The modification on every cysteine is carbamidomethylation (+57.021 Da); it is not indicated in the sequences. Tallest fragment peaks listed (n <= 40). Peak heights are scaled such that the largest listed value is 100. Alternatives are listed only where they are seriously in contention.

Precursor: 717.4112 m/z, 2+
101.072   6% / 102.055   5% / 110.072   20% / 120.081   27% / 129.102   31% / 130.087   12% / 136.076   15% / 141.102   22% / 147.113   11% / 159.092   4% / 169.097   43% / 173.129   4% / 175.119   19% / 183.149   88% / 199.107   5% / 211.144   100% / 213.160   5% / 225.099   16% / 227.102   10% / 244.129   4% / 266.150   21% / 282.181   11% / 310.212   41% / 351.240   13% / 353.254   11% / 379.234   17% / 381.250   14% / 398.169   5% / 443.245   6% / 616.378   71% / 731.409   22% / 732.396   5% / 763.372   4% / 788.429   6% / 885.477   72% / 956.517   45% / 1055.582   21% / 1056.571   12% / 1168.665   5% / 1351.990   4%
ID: PAPLVAPGN[Deamidated]QVTLR
ID confidence: probable
Modifications: deamidation on N9
Chemical formula: C64H108N18O19
Theoretical neutral mass: 1432.8038 Da
Precursor error: +2.8 ppm
Backbone bonds with an ion: 9 of 13
Measured neutral mass: 1432.808 Da
Order not shown by the fragments: P1-A2, Q10-L13
Explained peaks:
101.072   6% (immonium Q) / 102.055   5% (unassigned) / 110.072   20% (unassigned) / 120.081   27% (unassigned) / 129.102   31% (unassigned) / 130.087   12% (unassigned) / 136.076   15% (unassigned) / 141.102   22% (a2) / 147.113   11% (unassigned) / 159.092   4% (unassigned) / 169.097   43% (b2) / 173.129   4% (unassigned) / 175.119   19% (y1) / 183.149   88% (internal-PL-CO) / 199.107   5% (unassigned) / 211.144   100% (internal-PL) / 213.160   5% (internal-LV) / 225.099   16% (unassigned) / 227.102   10% (unassigned) / 244.129   4% (unassigned) / 266.150   21% (b3) / 282.181   11% (internal-APL) / 310.212   41% (internal-PLV) / 351.240   13% (a4) / 353.254   11% (unassigned) / 379.234   17% (b4) / 381.250   14% (internal-APLV) / 398.169   5% (internal-PGN[Deamidated]Q) / 443.245   6% (y8++) / 616.378   71% (y5) / 731.409   22% (y6) / 732.396   5% (unassigned) / 763.372   4% (unassigned) / 788.429   6% (y7) / 885.477   72% (y8) / 956.517   45% (y9) / 1055.582   21% (y10) / 1056.571   12% (unassigned) / 1168.665   5% (y11) / 1351.990   4% (unassigned)

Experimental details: The sample was sourced from Homo sapiens. Recorded for this sample: health: Merkel cell carcinoma; material: extracellular vesicles (exosomes) from cell culture; strain: MCC26. Enzyme used for proteolysis: trypsin. Fragmented by HCD.